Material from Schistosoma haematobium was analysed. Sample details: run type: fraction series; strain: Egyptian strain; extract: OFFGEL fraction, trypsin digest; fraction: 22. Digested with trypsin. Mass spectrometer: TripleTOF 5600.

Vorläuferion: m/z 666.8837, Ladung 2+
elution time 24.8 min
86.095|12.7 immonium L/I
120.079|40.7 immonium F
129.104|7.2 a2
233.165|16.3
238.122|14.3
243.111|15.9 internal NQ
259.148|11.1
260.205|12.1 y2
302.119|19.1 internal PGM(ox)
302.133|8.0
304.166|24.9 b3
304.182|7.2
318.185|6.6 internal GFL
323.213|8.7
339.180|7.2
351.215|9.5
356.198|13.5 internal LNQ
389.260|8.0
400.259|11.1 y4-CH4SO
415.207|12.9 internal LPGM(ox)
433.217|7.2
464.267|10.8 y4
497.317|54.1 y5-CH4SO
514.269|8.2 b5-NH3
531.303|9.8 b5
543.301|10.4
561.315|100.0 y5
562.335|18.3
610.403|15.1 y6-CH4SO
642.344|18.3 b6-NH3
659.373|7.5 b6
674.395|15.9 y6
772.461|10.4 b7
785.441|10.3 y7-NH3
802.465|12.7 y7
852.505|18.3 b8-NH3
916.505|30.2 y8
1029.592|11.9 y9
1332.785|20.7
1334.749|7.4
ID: VGFLNQLPGM(ox)LK [0.90]; else VGFLNQLP(ox)GMLK [0.05]
Error: +19.3 ppm | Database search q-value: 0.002